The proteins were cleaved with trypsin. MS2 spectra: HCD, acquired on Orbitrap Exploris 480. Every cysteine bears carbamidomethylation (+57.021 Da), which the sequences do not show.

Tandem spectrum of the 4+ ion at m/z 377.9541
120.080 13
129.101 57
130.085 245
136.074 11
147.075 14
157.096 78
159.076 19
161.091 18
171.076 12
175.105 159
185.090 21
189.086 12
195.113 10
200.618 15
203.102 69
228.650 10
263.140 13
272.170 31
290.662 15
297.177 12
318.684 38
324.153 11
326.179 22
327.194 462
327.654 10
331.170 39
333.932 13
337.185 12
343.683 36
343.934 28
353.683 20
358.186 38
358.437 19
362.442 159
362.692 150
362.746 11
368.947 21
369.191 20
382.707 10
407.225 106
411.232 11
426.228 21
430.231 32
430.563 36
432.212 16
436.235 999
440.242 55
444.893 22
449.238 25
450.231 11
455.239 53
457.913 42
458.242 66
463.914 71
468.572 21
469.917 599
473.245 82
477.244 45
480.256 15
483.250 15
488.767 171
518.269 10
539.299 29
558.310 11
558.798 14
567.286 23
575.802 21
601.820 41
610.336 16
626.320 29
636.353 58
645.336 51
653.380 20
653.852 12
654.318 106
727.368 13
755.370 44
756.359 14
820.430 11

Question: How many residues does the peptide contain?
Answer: Residues: 13.

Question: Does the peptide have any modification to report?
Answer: No, none to report.

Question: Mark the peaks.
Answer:
y2 272.17
y5 653.38
y5++ 327.19
y7++ 440.24
y8++ 488.77
y8+++ 326.18
y10++ 610.34
y10+++ 407.23
y11++ 653.85
y11+++ 436.24
y12+++ 469.92
b2 203.10
b7 727.37
y4-NH3 539.30
y5-NH3 636.35
y5-NH3++ 318.68
y6-H2O++ 382.71
y8-NH3++ 480.26
y9-NH3++ 558.31
y10-NH3++ 601.82
y11-NH3++ 645.34
b2-H2O 185.09
a2 175.11
int(TS-CO) 161.09
int(TS-H2O) 171.08
int(TS) 189.09
int(PP) 195.11
int(PPE) 324.15
int(SSR) 331.17

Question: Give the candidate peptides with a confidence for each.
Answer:
* TTSSRPPEPQRPR | 0.99

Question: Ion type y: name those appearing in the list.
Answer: y2, y5, y7, y8, y10, y11 and y12.